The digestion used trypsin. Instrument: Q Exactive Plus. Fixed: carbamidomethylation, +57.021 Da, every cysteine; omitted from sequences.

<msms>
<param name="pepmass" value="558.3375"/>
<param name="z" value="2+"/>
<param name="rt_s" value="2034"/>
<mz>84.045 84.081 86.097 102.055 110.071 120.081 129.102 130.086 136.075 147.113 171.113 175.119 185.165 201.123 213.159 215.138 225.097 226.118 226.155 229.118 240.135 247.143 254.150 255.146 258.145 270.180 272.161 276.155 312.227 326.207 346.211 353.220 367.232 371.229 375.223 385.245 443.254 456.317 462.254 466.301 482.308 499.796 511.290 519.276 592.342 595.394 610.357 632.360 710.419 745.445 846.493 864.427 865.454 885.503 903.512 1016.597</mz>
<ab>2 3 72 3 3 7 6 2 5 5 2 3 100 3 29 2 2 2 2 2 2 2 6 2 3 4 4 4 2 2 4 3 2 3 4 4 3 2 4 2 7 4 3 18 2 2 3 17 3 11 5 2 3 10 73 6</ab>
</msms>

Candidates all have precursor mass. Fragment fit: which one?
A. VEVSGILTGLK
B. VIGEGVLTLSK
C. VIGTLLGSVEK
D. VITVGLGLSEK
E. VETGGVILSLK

Which one? C, VIGTLLGSVEK. b and y ions matched: 3 for A, 6 for B, 13 for C, 5 for D and 3 for E.

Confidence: very high, 99%
Peak labels: 147.11 y1 +K, 276.16 y2 +E, 375.22 y3 +V, 462.25 y4 +S, 519.28 y5 +G, 632.36 y6 +L, 745.45 y7 +L, 846.49 y8 +T, 903.51 y9 +G, 1016.60 y10 +I, 213.16 b2 +VI, 270.18 b3 +G, 371.23 b4 +T, 129.10 y1-H2O, 130.09 y1-NH3, 258.15 y2-H2O, 885.50 y9-H2O, 443.25 y9-H2O(2+), 499.80 y10-H2O(2+), 353.22 b4-H2O, 466.30 b5-H2O, 185.17 a2, 171.11 int IG, 201.12 int VE-CO, 215.14 int TL, 229.12 int VE, 254.15 int IGT-H2O, 272.16 int IGT, 385.25 int IGTL, 84.05 imm. E-H2O, 84.08 imm. K-NH3, 86.10 imm. L/I, 102.06 imm. E